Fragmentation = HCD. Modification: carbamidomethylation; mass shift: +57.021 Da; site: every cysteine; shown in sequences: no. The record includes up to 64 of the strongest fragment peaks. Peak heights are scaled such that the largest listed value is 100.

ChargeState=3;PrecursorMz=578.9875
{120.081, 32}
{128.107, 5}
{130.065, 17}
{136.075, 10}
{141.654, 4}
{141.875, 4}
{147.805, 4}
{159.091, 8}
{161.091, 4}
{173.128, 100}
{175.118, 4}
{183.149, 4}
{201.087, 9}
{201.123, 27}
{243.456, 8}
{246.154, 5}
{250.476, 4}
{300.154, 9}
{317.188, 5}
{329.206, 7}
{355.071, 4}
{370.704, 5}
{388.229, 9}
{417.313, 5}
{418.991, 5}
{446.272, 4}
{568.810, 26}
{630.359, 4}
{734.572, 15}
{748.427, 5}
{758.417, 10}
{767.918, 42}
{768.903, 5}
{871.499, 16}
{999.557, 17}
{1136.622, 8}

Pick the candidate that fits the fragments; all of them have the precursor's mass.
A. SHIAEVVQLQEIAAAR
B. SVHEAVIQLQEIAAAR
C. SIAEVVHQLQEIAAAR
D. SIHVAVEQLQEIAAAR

(C)
Matching the b and y ions to the spectrum gives 8 for A, 8 for B, 12 for C and 10 for D.

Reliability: near certain, 99%
Matched peaks:
* 173.128 = a2
* 767.918 = y14^2
* 201.123 = b2
* 568.810 = y10^2
* 999.557 = y9
* 871.499 = y8
* 758.417 = y7
* 300.154 = internal AEV
* 388.229 = y4
* 201.087 = internal AE
* 1136.622 = y10
* 317.188 = y3
* 246.154 = y2
* 370.704 = y7-H2O^2
* 630.359 = y6
* 175.118 = y1